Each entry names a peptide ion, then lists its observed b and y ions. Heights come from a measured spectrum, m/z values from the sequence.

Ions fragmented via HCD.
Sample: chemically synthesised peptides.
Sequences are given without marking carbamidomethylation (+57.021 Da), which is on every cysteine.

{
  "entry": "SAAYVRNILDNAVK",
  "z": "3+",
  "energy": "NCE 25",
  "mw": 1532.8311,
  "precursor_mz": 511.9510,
  "mzs": [147.113, 159.076, 230.114, 246.181, 273.648, 317.218, 324.677, 330.190, 381.698, 386.732, 393.177, 431.261, 438.240, 492.245, 521.804, 546.288, 552.296, 571.338, 609.317, 648.346, 652.870, 659.372, 688.388, 694.370, 723.907, 762.389, 772.456, 875.473, 886.499, 1103.584, 1288.664],
  "intensities": [3, 26, 6, 1, 1, 1, 1, 1, 1, 1, 1, 4, 1, 1, 3, 4, 1, 16, 1, 1, 32, 5, 100, 1, 7, 1, 1, 1, 1, 1, 1],
  "label": ["y1", "b2", "b3", "y2", "y5²⁺", "y3", "b6²⁺", "y6²⁺", "b7²⁺", "y7²⁺", "b4", "y4", "b8²⁺", "b5", "y9²⁺", "y5", "b10²⁺", "y10²⁺", "b11²⁺", "b6", "y11²⁺", "y6", "y12²⁺", "b13²⁺", "y13²⁺", "b7", "y7", "b8", "y8", "b10", "b12"]
}

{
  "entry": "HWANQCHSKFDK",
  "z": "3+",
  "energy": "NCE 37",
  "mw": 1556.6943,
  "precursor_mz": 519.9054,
  "mzs": [147.113, 255.116, 262.140, 319.146, 324.146, 381.201, 395.183, 399.161, 409.208, 461.216, 467.690, 509.226, 511.206, 525.245, 537.303, 575.254, 582.267, 617.785, 624.335, 637.284, 648.788, 706.302, 710.825, 761.394, 797.315, 921.425, 934.374, 1049.483, 1163.526, 1234.563],
  "intensities": [54, 7, 42, 10, 100, 5, 15, 1, 38, 3, 5, 26, 7, 3, 13, 8, 12, 23, 37, 25, 6, 15, 14, 28, 20, 15, 2, 5, 6, 5],
  "label": ["y1", "b4²⁺", "y2", "b5²⁺", "b2", "y6²⁺", "b3", "b6²⁺", "y3", "y7²⁺", "b7²⁺", "b4", "b8²⁺", "y8²⁺", "y4", "b9²⁺", "y9²⁺", "y10²⁺", "y5", "b5", "b10²⁺", "b11²⁺", "y11²⁺", "y6", "b6", "y7", "b7", "y8", "y9", "y10"]
}

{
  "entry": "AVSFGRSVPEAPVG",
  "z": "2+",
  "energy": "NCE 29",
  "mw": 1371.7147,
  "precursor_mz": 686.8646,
  "mzs": [171.113, 175.108, 258.145, 272.160, 343.198, 353.188, 402.722, 451.248, 515.769, 551.288, 569.293, 599.814, 618.336, 649.349, 668.361, 705.368, 804.436, 901.489, 968.516, 1030.532, 1101.569, 1115.584, 1202.616],
  "intensities": [7, 4, 2, 89, 14, 1, 2, 2, 5, 15, 17, 16, 2, 2, 2, 3, 36, 3, 5, 35, 100, 2, 7],
  "label": ["b2", "y2", "b3", "y3", "y4", "b7²⁺", "b8²⁺", "b9²⁺", "b10²⁺", "b11²⁺", "y6", "b12²⁺", "b6", "b13²⁺", "y7", "b7", "b8", "b9", "y10", "b10", "b11", "y11", "y12"]
}

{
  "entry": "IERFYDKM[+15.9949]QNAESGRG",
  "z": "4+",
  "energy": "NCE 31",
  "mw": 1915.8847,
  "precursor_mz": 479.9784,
  "mzs": [188.601, 232.140, 243.134, 289.162, 376.194, 399.235, 412.701, 447.880, 471.559, 505.237, 546.303, 547.256, 550.266, 558.927, 576.274, 601.941, 604.770, 614.295, 671.316, 690.317, 706.835, 709.367, 818.375, 824.394],
  "intensities": [4, 2, 4, 14, 100, 4, 4, 3, 5, 67, 5, 4, 3, 6, 26, 27, 3, 11, 14, 5, 3, 3, 3, 10],
  "label": ["y4²⁺", "y2", "b2", "y3", "y4", "b3", "b6²⁺", "b10³⁺", "b11³⁺", "y5", "b4", "y10²⁺", "b8²⁺", "y14³⁺", "y6", "y15³⁺", "y11²⁺", "b9²⁺", "b10²⁺", "y7", "b11²⁺", "b5", "y8", "b6"]
}

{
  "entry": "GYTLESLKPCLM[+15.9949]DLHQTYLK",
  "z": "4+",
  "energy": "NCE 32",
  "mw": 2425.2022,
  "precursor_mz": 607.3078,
  "mzs": [147.113, 221.092, 260.197, 322.140, 395.216, 423.260, 435.224, 451.758, 512.251, 524.308, 554.950, 621.655, 652.366, 664.669, 702.364, 719.347, 767.873, 789.425, 831.921, 888.463, 902.509, 931.979, 996.500, 1017.536, 1534.739],
  "intensities": [48, 13, 20, 62, 17, 9, 7, 35, 9, 12, 9, 24, 19, 48, 52, 7, 100, 24, 28, 10, 11, 20, 34, 11, 8],
  "label": ["y1", "b2", "y2", "b3", "y6²⁺", "y3", "b4", "y7²⁺", "y12³⁺", "y4", "y13³⁺", "y15³⁺", "y5", "y16³⁺", "y17³⁺", "y11²⁺", "y12²⁺", "y6", "y13²⁺", "y14²⁺", "y7", "y15²⁺", "y16²⁺", "y8", "y12"]
}

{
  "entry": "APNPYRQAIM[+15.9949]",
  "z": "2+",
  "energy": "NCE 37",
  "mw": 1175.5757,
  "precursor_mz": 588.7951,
  "mzs": [166.053, 169.097, 279.137, 283.140, 350.174, 350.182, 380.193, 414.212, 447.729, 449.730, 478.233, 504.750, 553.277, 634.334, 699.357, 797.397, 827.416, 894.450, 898.453, 1008.493, 1011.537, 1105.546],
  "intensities": [91, 34, 18, 11, 2, 2, 1, 15, 17, 5, 1, 1, 4, 12, 6, 15, 16, 100, 20, 29, 7, 2],
  "label": ["y1", "b2", "y2", "b3", "y3", "b6²⁺", "b4", "b7²⁺", "y7²⁺", "b8²⁺", "y4", "y8²⁺", "y9²⁺", "y5", "b6", "y6", "b7", "y7", "b8", "y8", "b9", "y9"]
}

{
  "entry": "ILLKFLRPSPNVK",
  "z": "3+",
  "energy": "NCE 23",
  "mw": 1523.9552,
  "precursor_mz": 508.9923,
  "mzs": [147.113, 227.175, 246.181, 321.184, 340.259, 399.235, 442.808, 455.777, 457.277, 468.354, 529.311, 534.850, 593.359, 615.423, 640.398, 649.901, 689.932, 706.443, 1057.615],
  "intensities": [12, 43, 2, 1, 4, 1, 13, 4, 1, 1, 23, 1, 27, 1, 7, 100, 11, 22, 1],
  "label": ["y1", "b2", "y2", "y6²⁺", "b3", "y7²⁺", "b7²⁺", "y8²⁺", "y4", "b4", "y9²⁺", "b9²⁺", "y10²⁺", "b5", "b11²⁺", "y11²⁺", "b12²⁺", "y12²⁺", "y9"]
}

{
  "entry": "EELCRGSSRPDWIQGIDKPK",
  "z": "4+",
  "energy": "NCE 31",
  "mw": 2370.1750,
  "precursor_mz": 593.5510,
  "mzs": [147.113, 244.166, 259.092, 329.200, 372.261, 393.229, 487.287, 538.251, 600.372, 644.291, 657.393, 667.343, 705.037, 737.331, 748.051, 785.452, 793.873, 857.902, 886.413],
  "intensities": [21, 45, 8, 9, 21, 4, 26, 7, 8, 100, 69, 11, 13, 77, 7, 14, 50, 11, 12],
  "label": ["y1", "y2", "b2", "y6²⁺", "y3", "y7²⁺", "y4", "b9²⁺", "y5", "b11²⁺", "y6", "y17³⁺", "y18³⁺", "b12²⁺", "y19³⁺", "y7", "b13²⁺", "b14²⁺", "b15²⁺"]
}